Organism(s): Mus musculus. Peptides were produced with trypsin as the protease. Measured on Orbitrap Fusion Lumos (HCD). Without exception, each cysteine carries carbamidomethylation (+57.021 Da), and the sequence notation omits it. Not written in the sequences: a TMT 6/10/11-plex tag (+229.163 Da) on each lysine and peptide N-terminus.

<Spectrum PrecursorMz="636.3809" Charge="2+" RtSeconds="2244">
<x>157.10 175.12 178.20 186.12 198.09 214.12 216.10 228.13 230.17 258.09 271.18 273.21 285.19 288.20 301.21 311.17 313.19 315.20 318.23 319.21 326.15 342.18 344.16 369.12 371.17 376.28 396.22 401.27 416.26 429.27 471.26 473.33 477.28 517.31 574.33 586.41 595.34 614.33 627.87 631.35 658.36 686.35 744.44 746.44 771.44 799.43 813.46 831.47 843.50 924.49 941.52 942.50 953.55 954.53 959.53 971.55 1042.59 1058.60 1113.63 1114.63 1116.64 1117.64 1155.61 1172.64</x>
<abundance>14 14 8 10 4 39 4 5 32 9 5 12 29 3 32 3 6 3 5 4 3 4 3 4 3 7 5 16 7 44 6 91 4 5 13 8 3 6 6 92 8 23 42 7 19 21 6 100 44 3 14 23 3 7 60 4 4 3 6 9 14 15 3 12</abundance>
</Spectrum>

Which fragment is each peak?
- y_2, 473.33
- b_2, 429.27
- y_5, 843.50
- cleaved tag, 230.17
- b_1, 301.21
- b_4, 686.35
- b_5, 799.43
- a_5, 771.44
- a_2, 401.27
- a_1, 273.21
- y_3, 586.41
- a_4, 658.36
- y_1, 376.28
- y_6-NH3, 954.53
- y_4, 746.44
- p-NH3²⁺, 627.87
- y_6, 971.55
- internal-PCI, 371.17

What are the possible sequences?
AQPCIPK
Chance of being right: 0.99

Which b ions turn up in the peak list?
b1, b2, b4 and b5.

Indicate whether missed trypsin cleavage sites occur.
None were missed.

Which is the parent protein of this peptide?
Lysosomal acid glucosylceramidase (Gba1, P17439), residues 20 to 26.